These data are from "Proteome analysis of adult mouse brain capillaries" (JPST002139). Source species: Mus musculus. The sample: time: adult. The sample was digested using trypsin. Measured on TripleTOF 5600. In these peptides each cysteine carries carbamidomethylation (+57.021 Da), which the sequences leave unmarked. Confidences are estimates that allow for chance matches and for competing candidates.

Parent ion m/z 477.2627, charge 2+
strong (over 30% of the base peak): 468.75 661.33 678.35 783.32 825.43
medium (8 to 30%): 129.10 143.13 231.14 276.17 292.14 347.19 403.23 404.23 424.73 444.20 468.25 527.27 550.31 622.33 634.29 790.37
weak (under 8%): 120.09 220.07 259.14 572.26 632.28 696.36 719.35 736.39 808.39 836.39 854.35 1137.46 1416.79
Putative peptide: KFQFANAK
Confidence: 0.99
Chemical formula: C45H68N12O11
Theoretical neutral mass: 952.5131 Da
Mass error: -2.3 ppm
Explained intensity: 63%
Source protein: Glutamyl aminopeptidase (Enpep, P16406)
Protein positions: 500-507
Protein's organism: Mus musculus
Residues the ladder does not order: A7-K8
Labelled peaks: 259.14 -> b2-NH3 | 276.17 -> b2 | 403.23 -> y4 | 404.23 -> b3 | 468.25 -> parent-H2O^2+ | 468.75 -> parent-NH3^2+ | 550.31 -> y5 | 622.33 -> b5 | 661.33 -> y6-NH3 | 678.35 -> y6 | 719.35 -> b6-NH3 | 736.39 -> b6 | 790.37 -> b7-NH3 | 808.39 -> y7-NH3 | 825.43 -> y7